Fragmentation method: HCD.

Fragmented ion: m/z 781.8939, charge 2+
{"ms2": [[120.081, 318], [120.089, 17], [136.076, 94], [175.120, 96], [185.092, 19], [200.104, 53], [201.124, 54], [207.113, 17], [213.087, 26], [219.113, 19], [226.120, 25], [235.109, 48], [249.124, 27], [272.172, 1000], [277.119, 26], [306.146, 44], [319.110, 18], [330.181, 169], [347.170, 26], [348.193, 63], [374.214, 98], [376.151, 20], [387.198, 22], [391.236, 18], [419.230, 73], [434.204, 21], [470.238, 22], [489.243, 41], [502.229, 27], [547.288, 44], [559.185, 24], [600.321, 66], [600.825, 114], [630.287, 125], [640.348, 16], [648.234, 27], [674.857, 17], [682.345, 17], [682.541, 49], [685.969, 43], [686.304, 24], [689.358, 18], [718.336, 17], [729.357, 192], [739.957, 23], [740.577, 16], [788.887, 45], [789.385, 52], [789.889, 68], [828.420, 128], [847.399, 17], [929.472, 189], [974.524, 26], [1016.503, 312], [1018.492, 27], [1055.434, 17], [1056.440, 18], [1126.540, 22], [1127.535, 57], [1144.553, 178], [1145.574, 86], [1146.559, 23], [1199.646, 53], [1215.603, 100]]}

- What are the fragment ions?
  120.081 is immonium F | 175.120 is y(1)+ | 185.092 is internal DP-CO | 200.104 is internal AQ | 201.124 is b(2)+ | 207.113 is internal SF-CO | 213.087 is internal DP | 219.113 is internal FA | 235.109 is internal SF | 272.172 is y(2)+ | 306.146 is internal SFA | 330.181 is b(3)-H2O+ | 347.170 is internal FAQ | 348.193 is b(3)+ | 387.198 is y(3)+ | 391.236 is a(4)+ | 419.230 is b(4)+ | 434.204 is internal SFAQ | 502.229 is y(4)+ | 547.288 is b(5)+ | 630.287 is y(5)+ | 718.336 is b(7)-NH3+ | 729.357 is y(6)+ | 828.420 is y(7)+ | 929.472 is y(8)+ | 1016.503 is y(9)+ | 1126.540 is y(10)-H2O+ | 1127.535 is y(10)-NH3+ | 1144.553 is y(10)+ | 1215.603 is y(11)+

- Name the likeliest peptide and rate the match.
  LSFAQSTVVQDDPR
Probability: 0.99

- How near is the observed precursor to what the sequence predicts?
  The error is -0.2 ppm, given a calculated m/z of 781.8941.

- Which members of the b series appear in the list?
  b2, b3, b4 and b5.